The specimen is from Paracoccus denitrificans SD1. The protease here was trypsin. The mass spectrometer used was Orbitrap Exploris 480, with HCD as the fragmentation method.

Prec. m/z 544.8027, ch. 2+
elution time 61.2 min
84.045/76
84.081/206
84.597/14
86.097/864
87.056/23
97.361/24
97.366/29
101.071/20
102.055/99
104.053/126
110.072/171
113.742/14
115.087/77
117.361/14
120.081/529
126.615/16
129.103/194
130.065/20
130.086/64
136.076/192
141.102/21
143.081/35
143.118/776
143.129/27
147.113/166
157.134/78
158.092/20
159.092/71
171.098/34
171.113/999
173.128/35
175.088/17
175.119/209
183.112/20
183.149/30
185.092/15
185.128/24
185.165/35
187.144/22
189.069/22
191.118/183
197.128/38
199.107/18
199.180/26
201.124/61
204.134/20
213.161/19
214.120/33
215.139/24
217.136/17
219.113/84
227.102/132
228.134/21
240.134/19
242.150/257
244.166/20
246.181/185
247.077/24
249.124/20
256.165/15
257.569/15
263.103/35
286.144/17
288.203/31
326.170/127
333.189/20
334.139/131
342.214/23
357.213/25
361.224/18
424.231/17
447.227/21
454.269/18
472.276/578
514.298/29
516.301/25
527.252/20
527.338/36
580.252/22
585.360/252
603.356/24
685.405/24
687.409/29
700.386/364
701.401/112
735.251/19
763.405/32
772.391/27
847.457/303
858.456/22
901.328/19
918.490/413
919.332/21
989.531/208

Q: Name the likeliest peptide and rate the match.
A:
#1 VAAFDLPEVK, probability 99%

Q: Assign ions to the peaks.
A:
84.05	immonium E-H2O
84.08	immonium K-NH3
86.10	immonium L/I
102.06	immonium E
115.09	int AA-CO
120.08	immonium F
129.10	y1-H2O
130.09	y1-NH3
143.08	int AA
143.12	a2
147.11	y1
171.11	b2
191.12	int AF-CO
199.11	int PE-CO
219.11	int AF
227.10	int PE
242.15	b3
246.18	y2
263.10	int FD
326.17	int DLP
334.14	int AFD
357.21	y3-H2O
424.23	y7(2+)
447.23	int AFDL
454.27	y4-H2O
472.28	y4
585.36	y5
700.39	y6
847.46	y7
918.49	y8
989.53	y9

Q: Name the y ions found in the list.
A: y1, y2, y4, y5, y6, y7, y8 and y9.

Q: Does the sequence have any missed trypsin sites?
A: None present.

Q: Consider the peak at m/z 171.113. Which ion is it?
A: For m/z 171.113, the assignment is b2: the first 2 residues (VA), charge 1+.

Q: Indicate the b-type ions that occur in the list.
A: b2 and b3.